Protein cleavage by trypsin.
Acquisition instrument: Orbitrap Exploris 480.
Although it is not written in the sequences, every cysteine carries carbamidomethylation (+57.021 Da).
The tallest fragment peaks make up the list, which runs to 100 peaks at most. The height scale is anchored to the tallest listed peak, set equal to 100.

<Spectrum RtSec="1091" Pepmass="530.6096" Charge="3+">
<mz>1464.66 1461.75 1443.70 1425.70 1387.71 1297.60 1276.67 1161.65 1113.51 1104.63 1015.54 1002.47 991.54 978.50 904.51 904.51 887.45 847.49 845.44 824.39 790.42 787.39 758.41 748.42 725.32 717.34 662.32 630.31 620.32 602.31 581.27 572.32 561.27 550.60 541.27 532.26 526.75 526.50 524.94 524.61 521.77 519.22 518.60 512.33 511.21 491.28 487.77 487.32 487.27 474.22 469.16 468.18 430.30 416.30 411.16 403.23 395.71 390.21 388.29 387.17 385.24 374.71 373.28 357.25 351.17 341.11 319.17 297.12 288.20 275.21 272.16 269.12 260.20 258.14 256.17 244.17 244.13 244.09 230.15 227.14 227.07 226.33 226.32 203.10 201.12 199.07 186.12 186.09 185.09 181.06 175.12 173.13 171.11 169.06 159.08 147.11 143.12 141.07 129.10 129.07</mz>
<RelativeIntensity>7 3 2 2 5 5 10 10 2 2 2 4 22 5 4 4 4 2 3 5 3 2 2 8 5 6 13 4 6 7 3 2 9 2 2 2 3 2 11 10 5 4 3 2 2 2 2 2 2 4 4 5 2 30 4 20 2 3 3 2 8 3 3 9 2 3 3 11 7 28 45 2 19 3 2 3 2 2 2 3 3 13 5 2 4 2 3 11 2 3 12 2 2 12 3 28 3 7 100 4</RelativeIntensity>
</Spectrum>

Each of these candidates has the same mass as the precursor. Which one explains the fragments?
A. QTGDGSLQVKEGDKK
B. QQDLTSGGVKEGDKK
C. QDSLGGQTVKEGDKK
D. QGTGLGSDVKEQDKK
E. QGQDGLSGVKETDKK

Select E (QGQDGLSGVKETDKK). Matching b and y ions: 4 for A, 4 for B, 6 for C, 5 for D and 15 for E.

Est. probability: 99%
Peaks accounted for:
  129.10 y1-18
  147.11 y1
  169.06 b2-17
  186.09 b2
  244.13 int. SGV
  258.14 int. GLS
  275.21 y2
  297.12 b3-17
  374.71 y6(2+)
  411.16 b4-18
  468.18 b5-18
  469.16 b5-17
  474.22 int. KETD
  487.27 y9-18(2+)
  491.28 y4
  524.61 prec-18(3+)
  524.94 prec-18(3+) isotope
  541.27 b11-18(2+)
  572.32 y11-18(2+)
  581.27 b6-18
  602.31 y5-18
  620.32 y5
  725.32 b8-18
  748.42 y6
  824.39 b9-18
  847.49 y7
  904.51 y8
  991.54 y9
  1104.63 y10
  1161.65 y11
  1276.67 y12
  1297.60 b13-18
  1387.71 y13-17
  1425.70 b14-18
  1443.70 b14
  1461.75 y14
Further peaks fit a co-eluting peptide: QDDLGKGGNEESTKTGNAGSR (4+, m/z 531.00): y1 175.12, b2 244.09, y3 319.17, y4 390.21, y6 561.27, y7 662.32, y8 790.42, y10 978.50, y15 1464.66